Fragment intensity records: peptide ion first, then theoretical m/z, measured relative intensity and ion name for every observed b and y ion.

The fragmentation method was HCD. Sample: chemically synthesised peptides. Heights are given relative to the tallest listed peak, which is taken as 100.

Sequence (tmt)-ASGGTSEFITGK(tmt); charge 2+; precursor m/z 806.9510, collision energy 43
301.207:82 "b1"
376.276:42 "y1"
388.239:44 "b2"
433.297:77 "y2"
445.261:26 "b3"
502.282:30 "b4"
534.345:90 "y3"
603.330:29 "b5"
647.429:28 "y4"
690.362:29 "b6"
794.497:23 "y5"
819.405:100 "b7"
923.540:7 "y6"
966.473:58 "b8"
1010.572:8 "y7"
1079.557:20 "b9"
1111.620:4 "y8"
1168.641:3 "y9"
1180.605:6 "b10"
1225.663:6 "y10"
1237.626:2 "b11"
1312.695:8 "y11"

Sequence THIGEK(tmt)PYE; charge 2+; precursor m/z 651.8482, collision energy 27
239.114:100 "b2"
352.198:52 "b3"
408.177:25 "y3"
448.264:31 "b6(2+)"
532.795:4 "y7(2+)"
538.262:5 "b5"
578.322:11 "b8(2+)"
601.324:17 "y8(2+)"
765.434:14 "y4"
894.477:6 "y5"
895.520:23 "b6"
951.498:75 "y6"
1064.583:66 "y7"

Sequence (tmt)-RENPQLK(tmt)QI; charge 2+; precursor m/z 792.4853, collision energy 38
386.271:50 "b1"
427.738:5 "b5(2+)"
515.314:32 "b2"
617.418:46 "y3"
629.357:53 "b3"
662.909:72 "b7(2+)"
726.938:100 "b8(2+)"
730.502:30 "y4"
854.468:14 "b5"
955.614:54 "y6"
967.552:13 "b6"
1069.657:19 "y7"
1198.699:23 "y8"

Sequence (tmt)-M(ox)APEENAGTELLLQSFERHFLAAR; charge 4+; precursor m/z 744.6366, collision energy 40
175.119:35 "y1"
246.156:3 "y2"
317.193:7 "y3"
377.206:27 "b1"
430.277:8 "y4"
435.756:11 "y7(2+)"
448.243:100 "b2"
492.269:2 "y12(3+)"
545.295:3 "b3"
573.812:1 "y9(2+)"
577.346:10 "y5"
617.328:13 "y10(2+)"
674.338:51 "b4"
681.357:19 "y11(2+)"
714.405:21 "y6"
737.899:46 "y12(2+)"
794.441:47 "y13(2+)"
803.381:41 "b5"
850.983:35 "y14(2+)"
870.506:4 "y7"
915.505:27 "y15(2+)"
917.424:20 "b6"
966.029:18 "y16(2+)"
988.461:7 "b7"
994.539:47 "y17(2+)"
999.548:4 "y8"
1030.058:11 "y18(2+)"
1045.482:5 "b8"
1087.079:6 "y19(2+)"

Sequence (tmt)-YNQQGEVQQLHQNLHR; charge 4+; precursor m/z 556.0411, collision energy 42
175.119:54 "y1"
312.178:25 "y2"
334.185:2 "y5(2+)"
393.234:100 "b1"
402.715:26 "y6(2+)"
425.262:10 "y3"
459.257:5 "y7(2+)"
507.276:67 "b2"
523.286:5 "y8(2+)"
539.305:18 "y4"
587.315:3 "y9(2+)"
635.335:21 "b3"
636.850:5 "y10(2+)"
667.363:26 "y5"
729.882:5 "y12(2+)"
763.394:3 "b4"
804.422:34 "y6"
820.415:3 "b5"
917.506:14 "y7"
949.458:2 "b6"
1045.565:9 "y8"
1173.624:4 "y9"

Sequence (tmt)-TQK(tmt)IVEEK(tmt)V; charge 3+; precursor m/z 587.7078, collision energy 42
331.218:42 "b1"
408.771:94 "b3(2+)"
459.276:30 "b2"
465.313:76 "b4(2+)"
475.344:46 "y2"
514.847:47 "b5(2+)"
579.368:47 "b6(2+)"
604.387:53 "y3"
643.890:40 "b7(2+)"
651.924:22 "y7(2+)"
715.953:31 "y8(2+)"
733.429:100 "y4"
816.534:16 "b3"
832.498:65 "y5"
929.618:12 "b4"
945.582:37 "y6"
1028.687:11 "b5"
1157.729:15 "b6"

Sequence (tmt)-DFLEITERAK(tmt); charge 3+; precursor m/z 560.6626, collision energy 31
302.211:64 "y3(2+)"
345.197:63 "b1"
366.732:11 "y4(2+)"
376.276:56 "y1"
417.256:9 "y5(2+)"
447.313:89 "y2"
473.798:100 "y6(2+)"
492.266:57 "b2"
538.319:12 "y7(2+)"

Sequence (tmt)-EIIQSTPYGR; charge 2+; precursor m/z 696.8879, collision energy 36
175.119:38 "y1"
232.140:8 "y2"
359.213:100 "b1"
395.204:3 "y3"
472.297:85 "b2"
492.257:43 "y4"
585.381:68 "b3"
593.304:12 "y5"
680.336:30 "y6"
713.440:61 "b4"
800.472:48 "b5"
808.395:40 "y7"
901.519:42 "b6"
921.479:62 "y8"
1034.563:68 "y9"
1161.635:5 "b8"

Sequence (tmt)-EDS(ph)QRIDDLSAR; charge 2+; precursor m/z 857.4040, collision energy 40
175.119:57 "y1"
246.156:8 "y2"
333.188:8 "y3"
359.213:17 "b1"
446.272:100 "y4"
473.259:3 "y8(2+)"
474.240:53 "b2"
537.289:8 "y9(2+)"
561.299:50 "y5"
676.326:9 "y6"
789.410:10 "y7"

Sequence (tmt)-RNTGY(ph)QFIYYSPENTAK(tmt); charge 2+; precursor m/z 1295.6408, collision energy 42
376.276:100 "y1"
386.271:31 "b1"
447.313:51 "y2"
500.314:7 "b2"
548.361:30 "y3"
601.362:5 "b3"
645.316:4 "b8(2+)"
658.383:6 "b4"
662.403:27 "y4"
791.446:7 "y5"
888.499:42 "y6"
975.531:23 "y7"
1029.472:5 "b6"
1138.594:9 "y8"
1176.540:7 "b7"
1289.624:5 "b8"
1301.657:7 "y9"

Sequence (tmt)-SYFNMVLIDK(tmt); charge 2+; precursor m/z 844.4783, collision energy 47
317.202:78 "b1"
376.276:66 "y1"
480.266:51 "b2"
491.303:15 "y2"
604.387:10 "y3"
627.334:39 "b3"
717.471:9 "y4"
741.377:100 "b4"
816.539:3 "y5"
872.417:39 "b5"
971.486:14 "b6"
1084.570:2 "b7"

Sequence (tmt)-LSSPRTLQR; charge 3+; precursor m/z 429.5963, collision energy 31
175.119:40 "y1"
208.634:1 "y3(2+)"
303.178:11 "y2"
343.254:13 "b1"
385.740:23 "b5(2+)"
416.262:17 "y3"
436.264:15 "b6(2+)"
472.767:17 "y8(2+)"
492.806:32 "b7(2+)"
517.318:100 "b3"
556.835:48 "b8(2+)"
614.371:8 "b4"

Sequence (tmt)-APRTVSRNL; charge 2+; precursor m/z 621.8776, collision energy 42
132.102:5 "y1"
246.145:9 "y2"
301.207:100 "b1"
377.742:8 "b5(2+)"
402.246:7 "y3"
421.258:7 "b6(2+)"
471.778:22 "y8(2+)"
489.278:10 "y4"
499.309:94 "b7(2+)"
554.361:7 "b3"
556.330:41 "b8(2+)"
588.346:8 "y5"
655.409:7 "b4"
689.394:22 "y6"
841.509:18 "b6"
942.548:7 "y8"